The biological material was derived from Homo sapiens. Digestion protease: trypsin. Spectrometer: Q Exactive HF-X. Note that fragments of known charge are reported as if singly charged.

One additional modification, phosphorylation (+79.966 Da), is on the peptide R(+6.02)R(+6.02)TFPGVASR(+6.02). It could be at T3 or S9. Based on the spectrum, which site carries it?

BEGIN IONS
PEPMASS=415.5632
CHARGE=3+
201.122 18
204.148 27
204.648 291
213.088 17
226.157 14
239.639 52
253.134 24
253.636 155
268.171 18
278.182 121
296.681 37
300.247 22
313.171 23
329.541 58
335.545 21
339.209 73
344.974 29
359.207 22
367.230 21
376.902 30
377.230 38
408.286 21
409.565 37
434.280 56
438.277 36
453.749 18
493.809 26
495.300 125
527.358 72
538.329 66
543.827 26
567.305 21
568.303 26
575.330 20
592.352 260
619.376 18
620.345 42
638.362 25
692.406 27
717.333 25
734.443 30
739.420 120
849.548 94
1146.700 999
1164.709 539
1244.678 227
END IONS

Assigned site T3: R(+6.02)R(+6.02)T(+79.97)FPGVASR(+6.02). Ion(s) b3++ at 253.636, y5 at 495.300 and y6 at 592.352: match for T3, no match for S9.

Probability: 0.99
Identified fragments: 268.171: y2, 339.209: y3, 438.277: y4, 495.300: y5, 592.352: y6, 296.681: y6++, 739.420: y7, 253.636: b3++, 239.639: y5-NH3++, 575.330: y6-NH3, 408.286: b3-H3PO4, 204.648: b3-H3PO4++, 278.182: b4-H3PO4++, 409.565: p-H2O+++, 1244.678: p